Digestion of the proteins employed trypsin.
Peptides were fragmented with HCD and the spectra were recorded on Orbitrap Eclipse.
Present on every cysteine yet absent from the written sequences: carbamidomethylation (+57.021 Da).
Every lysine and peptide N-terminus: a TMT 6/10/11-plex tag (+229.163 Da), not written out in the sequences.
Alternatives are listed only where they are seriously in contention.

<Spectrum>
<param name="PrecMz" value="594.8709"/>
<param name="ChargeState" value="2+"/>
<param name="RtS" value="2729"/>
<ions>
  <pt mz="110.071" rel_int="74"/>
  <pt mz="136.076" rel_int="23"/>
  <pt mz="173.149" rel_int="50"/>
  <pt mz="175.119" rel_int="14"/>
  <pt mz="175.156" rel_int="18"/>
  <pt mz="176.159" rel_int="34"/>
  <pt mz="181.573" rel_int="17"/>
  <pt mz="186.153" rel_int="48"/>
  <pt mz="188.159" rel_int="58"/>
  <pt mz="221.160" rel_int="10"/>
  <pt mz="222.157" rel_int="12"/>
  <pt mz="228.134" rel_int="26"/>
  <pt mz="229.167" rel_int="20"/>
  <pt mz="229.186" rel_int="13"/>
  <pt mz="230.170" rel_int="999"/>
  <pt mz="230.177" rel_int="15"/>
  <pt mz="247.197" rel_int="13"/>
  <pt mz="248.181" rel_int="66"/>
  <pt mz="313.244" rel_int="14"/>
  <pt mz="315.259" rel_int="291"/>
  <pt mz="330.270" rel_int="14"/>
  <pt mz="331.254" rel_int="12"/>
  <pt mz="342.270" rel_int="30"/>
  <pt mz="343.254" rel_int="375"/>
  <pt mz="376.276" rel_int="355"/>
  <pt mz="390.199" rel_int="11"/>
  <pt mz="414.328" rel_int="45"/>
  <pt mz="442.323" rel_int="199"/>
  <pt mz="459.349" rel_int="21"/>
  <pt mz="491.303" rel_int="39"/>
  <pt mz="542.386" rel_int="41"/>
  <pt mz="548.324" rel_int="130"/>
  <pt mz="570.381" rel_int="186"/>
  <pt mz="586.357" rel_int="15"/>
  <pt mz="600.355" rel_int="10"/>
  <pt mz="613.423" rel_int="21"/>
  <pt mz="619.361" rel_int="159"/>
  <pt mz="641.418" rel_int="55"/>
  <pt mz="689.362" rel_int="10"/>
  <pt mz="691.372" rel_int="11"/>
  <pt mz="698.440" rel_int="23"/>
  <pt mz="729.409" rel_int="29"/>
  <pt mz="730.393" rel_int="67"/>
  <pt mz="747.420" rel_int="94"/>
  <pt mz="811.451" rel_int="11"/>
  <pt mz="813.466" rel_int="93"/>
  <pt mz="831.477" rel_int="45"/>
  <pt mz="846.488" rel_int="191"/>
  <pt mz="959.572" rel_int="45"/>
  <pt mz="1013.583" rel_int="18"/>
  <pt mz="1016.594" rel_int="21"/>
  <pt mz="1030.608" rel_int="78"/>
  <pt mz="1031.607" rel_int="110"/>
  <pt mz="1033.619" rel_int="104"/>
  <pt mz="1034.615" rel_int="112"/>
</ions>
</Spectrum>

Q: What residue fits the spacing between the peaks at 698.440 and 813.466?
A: The step is 115.026; aspartate (D) has residue mass 115.027 and matches it.

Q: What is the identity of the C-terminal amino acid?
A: K (lysine).

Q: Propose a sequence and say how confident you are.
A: IVQAGDK
Probability: 99%
Could also be: n/a

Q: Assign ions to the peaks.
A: 376.276 is y1 | 491.303 is y2 | 548.324 is y3 | 619.361 is y4 | 747.420 is y5 | 846.488 is y6 | 343.254 is b1 | 442.323 is b2 | 570.381 is b3 | 641.418 is b4 | 698.440 is b5 | 813.466 is b6 | 729.409 is y5-H2O | 730.393 is y5-NH3 | 315.259 is a1 | 414.328 is a2 | 542.386 is a3 | 613.423 is a4 | 586.357 is precursor-NH3(2+) | 228.134 is int VQ | 230.170 is cleaved tag

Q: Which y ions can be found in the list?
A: y1, y2, y3, y4, y5 and y6.

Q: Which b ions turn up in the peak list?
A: b1, b2, b3, b4, b5 and b6.

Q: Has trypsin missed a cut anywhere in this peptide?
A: There are none.